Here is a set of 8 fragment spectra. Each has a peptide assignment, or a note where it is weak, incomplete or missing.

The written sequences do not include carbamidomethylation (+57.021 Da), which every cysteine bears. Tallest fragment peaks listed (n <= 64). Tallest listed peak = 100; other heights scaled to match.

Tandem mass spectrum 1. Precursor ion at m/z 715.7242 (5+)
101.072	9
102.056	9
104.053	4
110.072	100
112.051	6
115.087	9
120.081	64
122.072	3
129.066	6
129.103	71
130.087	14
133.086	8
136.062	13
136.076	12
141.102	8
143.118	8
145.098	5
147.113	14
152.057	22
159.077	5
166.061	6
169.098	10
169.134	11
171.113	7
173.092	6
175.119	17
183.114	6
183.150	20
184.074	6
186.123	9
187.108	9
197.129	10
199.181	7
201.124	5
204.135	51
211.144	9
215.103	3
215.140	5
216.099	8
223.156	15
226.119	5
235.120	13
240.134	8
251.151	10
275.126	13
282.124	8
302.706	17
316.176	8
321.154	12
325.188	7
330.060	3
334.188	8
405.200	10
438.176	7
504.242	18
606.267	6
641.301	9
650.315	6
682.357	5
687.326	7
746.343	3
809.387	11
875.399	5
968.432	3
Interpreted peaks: {"147.113": "y1", "204.135": "y2", "504.242": "y6", "641.301": "y7", "321.154": "y7(2+)", "809.387": "y9", "405.200": "y9(2+)", "197.129": "b2", "334.188": "b3", "687.326": "b6", "129.103": "y1-H2O", "130.087": "y1-NH3", "186.123": "y2-H2O", "187.108": "y2-NH3", "316.176": "b3-H2O", "169.134": "a2", "325.188": "PLN internal", "438.176": "NGEH internal", "102.056": "imm E", "110.072": "imm H", "136.076": "imm Y"}
ID: VPHHTDYKGEPLNTN[+0.9840]GVNGEHLS[+79.9663]TSPAHGGADGK (confidence 25%); else VPHHTDYKGEPLNTNGVN[+0.9840]GEHLS[+79.9663]TSPAHGGADGK (confidence 20%); else VPHHTDYKGEPLN[+0.9840]TNGVNGEHLS[+79.9663]TSPAHGGADGK (confidence 5%)
Neutral mass: 3573.585 Da

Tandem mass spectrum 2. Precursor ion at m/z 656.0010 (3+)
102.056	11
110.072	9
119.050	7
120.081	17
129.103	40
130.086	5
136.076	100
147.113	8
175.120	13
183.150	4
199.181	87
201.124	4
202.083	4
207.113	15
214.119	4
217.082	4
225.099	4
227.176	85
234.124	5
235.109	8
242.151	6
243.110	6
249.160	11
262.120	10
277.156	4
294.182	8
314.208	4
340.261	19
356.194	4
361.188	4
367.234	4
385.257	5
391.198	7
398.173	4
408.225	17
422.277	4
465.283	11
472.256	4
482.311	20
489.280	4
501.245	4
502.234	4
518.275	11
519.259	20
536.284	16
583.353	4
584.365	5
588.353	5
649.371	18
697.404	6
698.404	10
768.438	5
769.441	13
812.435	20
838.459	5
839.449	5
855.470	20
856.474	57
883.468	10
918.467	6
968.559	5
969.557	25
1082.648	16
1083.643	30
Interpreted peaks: {"147.113": "y1", "294.182": "y2", "408.225": "y3", "536.284": "y4", "649.371": "y5", "812.435": "y6", "883.468": "y7", "489.280": "b4", "588.353": "b5", "918.467": "b8", "129.103": "y1-H2O", "130.086": "y1-NH3", "277.156": "y2-NH3", "391.198": "y3-NH3", "518.275": "y4-H2O", "519.259": "y4-NH3", "472.256": "b4-NH3", "356.194": "IQN internal", "361.188": "FNV internal", "398.173": "YAY internal", "102.056": "imm E", "120.081": "imm F", "136.076": "imm Y"}
ID: VKFNVNSEYAYIQNFK selected as M+2 (confidence 95%)
Theoretical neutral mass: 1962.9840 Da
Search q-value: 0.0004
Neutral mass: 1964.981 Da (M+2 peak)

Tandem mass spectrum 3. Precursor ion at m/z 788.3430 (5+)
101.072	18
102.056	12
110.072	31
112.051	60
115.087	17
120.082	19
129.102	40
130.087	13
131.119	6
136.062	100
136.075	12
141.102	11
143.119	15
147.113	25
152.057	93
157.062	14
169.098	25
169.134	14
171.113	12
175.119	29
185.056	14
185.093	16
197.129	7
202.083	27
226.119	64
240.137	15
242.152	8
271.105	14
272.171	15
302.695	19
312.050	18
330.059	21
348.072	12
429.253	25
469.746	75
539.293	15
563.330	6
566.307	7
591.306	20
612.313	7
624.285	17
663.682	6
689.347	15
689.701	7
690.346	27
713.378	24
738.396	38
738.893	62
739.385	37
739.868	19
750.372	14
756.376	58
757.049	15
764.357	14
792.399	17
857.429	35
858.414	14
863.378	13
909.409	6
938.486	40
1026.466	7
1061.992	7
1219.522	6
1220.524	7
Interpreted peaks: {"147.113": "y1", "429.253": "y4", "566.307": "y5", "713.378": "y6", "938.486": "y8", "469.746": "y8(2+)", "1026.466": "y19(2+)", "1061.992": "y20(2+)", "764.357": "y22(3+)", "202.083": "b2", "129.102": "y1-H2O", "130.087": "y1-NH3", "185.056": "b2-NH3", "271.105": "b3-H3PO4", "240.137": "APA internal", "242.152": "GIA internal", "101.072": "imm Q", "102.056": "imm E", "110.072": "imm H", "120.082": "imm F"}
ID: SNS[+79.9663]NDS[+79.9663]TGIARPVDAPAASNASSHEAQSDPQFHGPQK selected as M+2 (confidence 25%); else SNSNDS[+79.9663]T[+79.9663]GIARPVDAPAASNASSHEAQSDPQFHGPQK selected as M+2 (confidence 15%); else SNS[+79.9663]NDST[+79.9663]GIARPVDAPAASNASSHEAQSDPQFHGPQK selected as M+2 (confidence 15%); else SNSNDS[+79.9663]TGIARPVDAPAASNASSHEAQS[+79.9663]DPQFHGPQK selected as M+2 (confidence 5%)
Neutral mass: 3936.679 Da (M+2 peak)

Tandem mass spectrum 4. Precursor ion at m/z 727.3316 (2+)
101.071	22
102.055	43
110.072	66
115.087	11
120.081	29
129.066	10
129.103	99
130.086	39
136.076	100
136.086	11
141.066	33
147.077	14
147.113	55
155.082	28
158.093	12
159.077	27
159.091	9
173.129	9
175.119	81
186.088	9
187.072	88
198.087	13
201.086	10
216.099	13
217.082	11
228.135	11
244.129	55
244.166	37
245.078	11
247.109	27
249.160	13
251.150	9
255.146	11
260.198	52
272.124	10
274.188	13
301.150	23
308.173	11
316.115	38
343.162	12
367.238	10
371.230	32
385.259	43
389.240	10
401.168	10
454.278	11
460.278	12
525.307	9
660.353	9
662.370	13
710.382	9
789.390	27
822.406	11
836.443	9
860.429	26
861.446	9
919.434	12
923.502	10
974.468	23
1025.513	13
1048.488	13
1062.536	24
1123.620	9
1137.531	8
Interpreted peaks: {"147.113": "y1", "260.198": "y2", "389.240": "y3", "460.278": "y4", "660.353": "y6", "789.390": "y7", "860.429": "y8", "974.468": "y9", "1137.531": "y10", "187.072": "b2", "316.115": "b3", "129.103": "y1-H2O", "130.086": "y1-NH3", "371.230": "y3-H2O", "159.077": "a2", "272.124": "EAA internal", "401.168": "AEEA internal", "102.055": "imm E", "136.076": "imm Y"}
ID: ADEYNAEEAAELK selected as M+1 (confidence 99%)
Theoretical neutral mass: 1451.6416 Da
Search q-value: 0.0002
Neutral mass: 1452.649 Da (M+1 peak)

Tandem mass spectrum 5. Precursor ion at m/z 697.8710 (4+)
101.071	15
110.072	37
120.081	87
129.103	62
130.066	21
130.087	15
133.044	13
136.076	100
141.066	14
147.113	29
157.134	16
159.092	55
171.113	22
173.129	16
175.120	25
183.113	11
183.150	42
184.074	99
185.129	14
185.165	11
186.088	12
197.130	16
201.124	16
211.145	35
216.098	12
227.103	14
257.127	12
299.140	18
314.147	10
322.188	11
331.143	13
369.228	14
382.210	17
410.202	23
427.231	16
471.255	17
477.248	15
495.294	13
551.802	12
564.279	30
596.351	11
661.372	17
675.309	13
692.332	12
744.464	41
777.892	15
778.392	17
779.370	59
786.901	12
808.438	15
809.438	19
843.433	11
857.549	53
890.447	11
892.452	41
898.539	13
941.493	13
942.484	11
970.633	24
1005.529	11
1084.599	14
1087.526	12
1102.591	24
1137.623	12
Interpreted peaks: {"147.113": "y1", "477.248": "y4", "564.279": "y5", "692.332": "y6", "779.370": "y7", "892.452": "y8", "1005.529": "y9", "1102.591": "y10", "551.802": "y10(2+)", "1084.599": "b9", "786.901": "b14(2+)", "843.433": "b15(2+)", "129.103": "y1-H2O", "130.087": "y1-NH3", "675.309": "y6-NH3", "777.892": "b14-H2O(2+)", "778.392": "b14-NH3(2+)", "216.098": "GAS internal", "331.143": "CLG internal", "471.255": "IKDN internal", "101.071": "imm Q", "133.044": "imm C(cam)", "159.092": "imm W"}
ID: KIKDNELGWCLGASLPLLSQSSGWK selected as M+1 (confidence 90%)
Theoretical neutral mass: 2786.4425 Da
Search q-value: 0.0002
Neutral mass: 2787.455 Da (M+1 peak)

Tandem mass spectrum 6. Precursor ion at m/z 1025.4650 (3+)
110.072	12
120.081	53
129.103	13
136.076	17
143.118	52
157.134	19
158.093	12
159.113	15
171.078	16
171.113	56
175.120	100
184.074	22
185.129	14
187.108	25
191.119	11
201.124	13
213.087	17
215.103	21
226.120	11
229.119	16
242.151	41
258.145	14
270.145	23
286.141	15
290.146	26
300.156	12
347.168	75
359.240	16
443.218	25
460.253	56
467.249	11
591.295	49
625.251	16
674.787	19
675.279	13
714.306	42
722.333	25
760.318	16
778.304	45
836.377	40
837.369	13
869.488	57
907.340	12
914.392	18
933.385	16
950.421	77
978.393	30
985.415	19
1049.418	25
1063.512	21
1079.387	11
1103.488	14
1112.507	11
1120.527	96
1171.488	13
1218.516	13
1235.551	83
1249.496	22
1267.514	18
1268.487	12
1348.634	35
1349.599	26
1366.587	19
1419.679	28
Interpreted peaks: {"175.120": "y1", "290.146": "y2", "347.168": "y3", "460.253": "y4", "591.295": "y5", "722.333": "y6", "836.377": "y7", "950.421": "y8", "1063.512": "y9", "1120.527": "y10", "1235.551": "y11", "1348.634": "y12", "1419.679": "y13", "171.113": "b2", "242.151": "b3", "1267.514": "b11", "1366.587": "b12", "158.093": "y1-NH3", "933.385": "y8-NH3", "1103.488": "y10-NH3", "1218.516": "y11-NH3", "1249.496": "b11-H2O", "625.251": "b11-H2O(2+)", "674.787": "b12-H2O(2+)", "143.118": "a2", "157.134": "IA-CO internal", "159.113": "SV-CO internal", "185.129": "IA internal", "187.108": "SV internal", "201.124": "VT internal", "229.119": "ID internal", "258.145": "SVA internal", "286.141": "IDG internal", "300.156": "AID internal", "110.072": "imm H", "120.081": "imm F", "136.076": "imm Y"}
ID: GIAFCEYHDSSVTSVAIDGLNNMMLGDR selected as M+2 (confidence 99%)
Theoretical neutral mass: 3071.3787 Da
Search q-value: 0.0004
Neutral mass: 3073.373 Da (M+2 peak)

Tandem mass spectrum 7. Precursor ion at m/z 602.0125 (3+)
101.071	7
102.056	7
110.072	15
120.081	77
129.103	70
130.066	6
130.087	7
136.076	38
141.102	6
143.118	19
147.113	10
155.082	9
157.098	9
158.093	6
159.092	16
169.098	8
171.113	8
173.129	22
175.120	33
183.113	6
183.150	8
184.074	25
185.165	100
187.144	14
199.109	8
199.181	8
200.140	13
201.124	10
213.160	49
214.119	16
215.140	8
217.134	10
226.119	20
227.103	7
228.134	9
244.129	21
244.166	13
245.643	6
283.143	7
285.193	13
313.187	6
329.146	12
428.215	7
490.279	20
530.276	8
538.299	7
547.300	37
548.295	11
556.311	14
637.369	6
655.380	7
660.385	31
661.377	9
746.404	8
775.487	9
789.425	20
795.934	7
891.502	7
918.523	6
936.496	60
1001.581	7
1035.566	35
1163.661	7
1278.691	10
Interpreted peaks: {"175.120": "y1", "490.279": "y4", "245.643": "y4(2+)", "547.300": "y5", "660.385": "y6", "789.425": "y7", "936.496": "y8", "1035.566": "y9", "1163.661": "y10", "1278.691": "y11", "746.404": "y14(2+)", "795.934": "y15(2+)", "213.160": "b2", "158.093": "y1-NH3", "530.276": "y5-NH3", "185.165": "a2", "129.103": "VG-CO internal", "141.102": "PA-CO internal", "143.118": "LG-CO internal", "155.082": "GP internal", "157.098": "VG internal", "169.098": "PA internal", "171.113": "LG internal", "214.119": "VGG internal", "226.119": "GPA internal", "244.129": "DK internal", "313.187": "VVGG internal", "329.146": "GGVD internal", "102.056": "imm E", "120.081": "imm F"}
ID: LVVGGVDKVFELGPAFR selected as M+1 (confidence 99%)
Theoretical neutral mass: 1802.0091 Da
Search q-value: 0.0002
Neutral mass: 1803.016 Da (M+1 peak)

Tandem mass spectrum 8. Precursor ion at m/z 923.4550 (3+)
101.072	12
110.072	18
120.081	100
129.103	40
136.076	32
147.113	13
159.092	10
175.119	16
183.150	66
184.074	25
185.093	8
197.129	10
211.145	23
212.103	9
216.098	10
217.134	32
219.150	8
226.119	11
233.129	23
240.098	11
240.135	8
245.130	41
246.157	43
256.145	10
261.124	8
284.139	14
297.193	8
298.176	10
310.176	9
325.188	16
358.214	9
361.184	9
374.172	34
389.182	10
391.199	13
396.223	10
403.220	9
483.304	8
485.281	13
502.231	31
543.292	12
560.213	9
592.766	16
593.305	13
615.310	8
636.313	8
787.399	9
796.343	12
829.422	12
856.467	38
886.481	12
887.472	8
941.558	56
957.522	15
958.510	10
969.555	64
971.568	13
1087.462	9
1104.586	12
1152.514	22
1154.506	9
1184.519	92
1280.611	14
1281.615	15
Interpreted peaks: {"175.119": "y1", "246.157": "y2", "361.184": "y3", "636.313": "y5", "796.343": "y6", "1087.462": "y8", "1184.519": "y9", "592.766": "y9(2+)", "483.304": "b5", "856.467": "b9", "969.555": "b10", "485.281": "b10(2+)", "941.558": "a10", "325.188": "NLP internal", "358.214": "LPF internal", "374.172": "PFE internal", "389.182": "PYQ internal", "502.231": "PFEQ internal", "101.072": "imm Q", "120.081": "imm F", "136.076": "imm Y"}
ID: RAALATTGNLPFEQLPYQCFQDAR selected as M+1 (confidence 70%); else RAALATTGNLPFEQ[+0.9840]LPYQCFQDAR (confidence 20%)
Neutral mass: 2767.343 Da (M+1 peak)

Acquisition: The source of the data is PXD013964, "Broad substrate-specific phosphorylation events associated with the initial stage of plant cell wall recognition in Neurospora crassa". In terms of species, the sample is from Neurospora crassa. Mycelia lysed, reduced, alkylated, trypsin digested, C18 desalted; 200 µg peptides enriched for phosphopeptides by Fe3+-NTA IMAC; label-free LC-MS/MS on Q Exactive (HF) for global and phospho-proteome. Proteins were subjected to digestion with trypsin.